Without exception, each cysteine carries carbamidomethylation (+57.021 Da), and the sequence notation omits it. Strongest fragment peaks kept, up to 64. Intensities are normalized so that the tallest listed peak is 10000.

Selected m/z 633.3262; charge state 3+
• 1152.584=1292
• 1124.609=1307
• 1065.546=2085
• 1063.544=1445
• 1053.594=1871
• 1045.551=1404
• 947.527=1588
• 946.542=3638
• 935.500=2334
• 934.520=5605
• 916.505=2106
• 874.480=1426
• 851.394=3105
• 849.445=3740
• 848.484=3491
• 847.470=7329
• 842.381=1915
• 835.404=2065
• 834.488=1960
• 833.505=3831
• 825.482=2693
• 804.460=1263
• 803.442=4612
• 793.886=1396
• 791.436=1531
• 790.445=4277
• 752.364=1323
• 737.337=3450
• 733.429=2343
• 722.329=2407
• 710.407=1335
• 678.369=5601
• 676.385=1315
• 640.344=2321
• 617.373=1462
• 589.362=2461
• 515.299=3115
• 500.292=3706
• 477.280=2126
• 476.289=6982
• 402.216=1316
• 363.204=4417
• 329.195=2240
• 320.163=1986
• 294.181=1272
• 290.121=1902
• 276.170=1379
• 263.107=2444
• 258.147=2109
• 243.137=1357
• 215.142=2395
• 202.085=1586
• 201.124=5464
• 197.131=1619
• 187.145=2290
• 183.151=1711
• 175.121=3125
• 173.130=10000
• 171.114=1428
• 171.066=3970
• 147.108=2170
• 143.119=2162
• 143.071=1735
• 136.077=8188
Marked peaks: y1 (175.12), internal SGG (202.09), internal GSI (258.15), y2 (276.17), b3 (290.12), y3 (363.20), y4 (476.29), y5 (589.36), b7 (722.33), y7 (733.43), y8 (790.45), b8 (835.40), y9 (847.47), y10-H2O (916.51), y10 (934.52), y11-H2O (1045.55), y11 (1063.54)
Best candidate: TGMVDFALESGGGSILSTR
Match probability: 0.99
Mods: none | Calculated monoisotopic mass: 1896.9251 Da | Bond coverage: 12 of 18 | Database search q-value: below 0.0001 | Protein match: SUN domain-containing protein 1 (SUN1, O94901) | Protein positions: 611-629 | Organism: Homo sapiens | Measured neutral mass: 1896.957 Da

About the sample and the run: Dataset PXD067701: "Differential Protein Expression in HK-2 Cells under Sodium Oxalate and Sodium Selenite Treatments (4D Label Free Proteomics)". The sample was obtained from Homo sapiens. Recorded for this sample: strain: HK-2; material: cells; treatment: sodium oxalate. The protease used was trypsin. Acquired on Q Exactive with HCD.